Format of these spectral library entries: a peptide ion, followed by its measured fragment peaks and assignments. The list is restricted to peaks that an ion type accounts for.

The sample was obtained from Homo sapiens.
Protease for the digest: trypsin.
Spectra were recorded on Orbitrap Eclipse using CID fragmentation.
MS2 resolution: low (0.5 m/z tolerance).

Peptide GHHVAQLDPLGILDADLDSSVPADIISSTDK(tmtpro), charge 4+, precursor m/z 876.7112
451.35 : 0.71 y1 / 566.33 : 1.00 y2 / 567.35 : 0.25 y2 iso1 / 619.94 : 0.18 b12++ / 667.45 : 0.39 y3
676.57 : 0.20 b13++ / 754.45 : 0.24 y4 / 827.12 : 0.18 b16++ / 841.48 : 0.38 y5 / 883.65 : 0.15 b17++
917.72 : 0.44 b27+++ or y15-H2O++ / 941.14 : 0.65 b18++ / 980.37 : 0.21 b29+++ / 1028.34 : 0.30 b20++ / 1077.88 : 0.84 b21++
1219.36 : 0.14 b24++ / 1276.01 : 0.40 b25++ / 1332.11 : 0.12 b26++
Confidence: 0.99